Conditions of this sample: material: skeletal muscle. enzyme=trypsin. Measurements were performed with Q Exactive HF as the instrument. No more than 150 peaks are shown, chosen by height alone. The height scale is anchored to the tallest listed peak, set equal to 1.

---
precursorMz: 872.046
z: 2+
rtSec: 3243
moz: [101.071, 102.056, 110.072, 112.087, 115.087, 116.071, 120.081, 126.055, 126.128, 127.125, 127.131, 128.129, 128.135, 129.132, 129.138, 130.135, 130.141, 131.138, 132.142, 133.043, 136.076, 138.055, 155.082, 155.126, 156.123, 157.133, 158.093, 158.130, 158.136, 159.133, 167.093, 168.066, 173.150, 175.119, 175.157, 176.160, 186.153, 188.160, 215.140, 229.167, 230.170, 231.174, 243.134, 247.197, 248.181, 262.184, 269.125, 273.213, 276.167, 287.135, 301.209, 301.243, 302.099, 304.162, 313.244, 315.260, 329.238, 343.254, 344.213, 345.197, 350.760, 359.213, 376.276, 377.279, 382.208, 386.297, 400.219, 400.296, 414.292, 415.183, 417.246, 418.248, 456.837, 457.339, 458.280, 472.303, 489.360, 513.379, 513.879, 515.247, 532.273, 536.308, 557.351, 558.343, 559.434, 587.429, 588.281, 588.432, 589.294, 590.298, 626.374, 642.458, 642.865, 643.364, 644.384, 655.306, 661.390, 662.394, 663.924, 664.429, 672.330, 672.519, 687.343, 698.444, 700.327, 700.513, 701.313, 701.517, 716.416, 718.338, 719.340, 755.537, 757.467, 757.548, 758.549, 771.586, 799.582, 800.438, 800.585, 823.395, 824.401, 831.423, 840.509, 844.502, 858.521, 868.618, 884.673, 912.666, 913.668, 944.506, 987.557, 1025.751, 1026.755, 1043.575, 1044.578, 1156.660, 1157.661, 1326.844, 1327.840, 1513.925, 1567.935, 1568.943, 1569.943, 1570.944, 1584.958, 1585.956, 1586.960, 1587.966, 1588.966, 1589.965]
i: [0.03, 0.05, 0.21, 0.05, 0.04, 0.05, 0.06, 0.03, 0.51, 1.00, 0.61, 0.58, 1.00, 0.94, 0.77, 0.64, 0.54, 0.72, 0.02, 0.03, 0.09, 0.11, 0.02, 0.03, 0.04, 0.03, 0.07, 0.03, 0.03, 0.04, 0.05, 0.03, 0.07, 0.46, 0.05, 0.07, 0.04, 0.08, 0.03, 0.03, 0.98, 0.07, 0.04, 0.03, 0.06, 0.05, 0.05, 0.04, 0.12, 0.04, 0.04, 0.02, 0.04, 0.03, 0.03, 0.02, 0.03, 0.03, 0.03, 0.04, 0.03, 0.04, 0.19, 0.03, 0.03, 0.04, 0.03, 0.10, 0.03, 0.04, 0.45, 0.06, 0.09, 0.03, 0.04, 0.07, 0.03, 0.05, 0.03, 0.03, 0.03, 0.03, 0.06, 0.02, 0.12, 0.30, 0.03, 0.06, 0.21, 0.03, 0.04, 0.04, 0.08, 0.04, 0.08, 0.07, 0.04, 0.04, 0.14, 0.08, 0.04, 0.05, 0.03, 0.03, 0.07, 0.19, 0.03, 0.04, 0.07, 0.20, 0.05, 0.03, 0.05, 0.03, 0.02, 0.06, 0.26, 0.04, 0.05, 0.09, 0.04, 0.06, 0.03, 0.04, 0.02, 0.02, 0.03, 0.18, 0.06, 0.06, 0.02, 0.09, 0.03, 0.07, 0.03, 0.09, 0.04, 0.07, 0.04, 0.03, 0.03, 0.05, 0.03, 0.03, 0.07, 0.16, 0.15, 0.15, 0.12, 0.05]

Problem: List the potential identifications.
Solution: [+229.1629]-K[+229.1629]LVIIEGDLER (almost certain)

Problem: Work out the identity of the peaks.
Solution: [(102.056, "imm E"), (112.087, "imm R-NH3"), (126.128, "reporter ion"), (127.125, "reporter ion"), (127.131, "reporter ion"), (128.129, "reporter ion"), (128.135, "reporter ion"), (129.132, "reporter ion"), (129.138, "reporter ion"), (130.135, "reporter ion"), (130.141, "reporter ion"), (131.138, "reporter ion"), (132.142, "reporter ion iso1"), (158.093, "y1-NH3"), (175.119, "y1"), (215.140, "IE-CO internal"), (230.170, "cleaved tag"), (231.174, "cleaved tag iso1"), (243.134, "IE internal"), (287.135, "y2-NH3"), (302.099, "EGD internal"), (304.162, "y2"), (400.219, "y3-NH3"), (415.183, "IEGD internal"), (417.246, "y3"), (418.248, "y3 iso1"), (513.379, "b5++"), (513.879, "b5++ iso1"), (515.247, "y4-NH3"), (532.273, "y4"), (559.434, "a1"), (587.429, "b1"), (588.432, "b1 iso1"), (589.294, "y5"), (590.298, "y5 iso1"), (663.924, "b8++"), (664.429, "b8++ iso1"), (672.519, "a2"), (700.327, "y6-H2O"), (700.513, "b2"), (701.313, "y6-NH3"), (701.517, "b2 iso1"), (718.338, "y6"), (719.340, "y6 iso1"), (771.586, "a3"), (799.582, "b3"), (800.585, "b3 iso1"), (831.423, "y7"), (884.673, "a4"), (912.666, "b4"), (913.668, "b4 iso1"), (944.506, "y8"), (1025.751, "b5"), (1026.755, "b5 iso1"), (1043.575, "y9"), (1044.578, "y9 iso1"), (1156.660, "y10"), (1157.661, "y10 iso1"), (1326.844, "b8"), (1327.840, "b8 iso1")]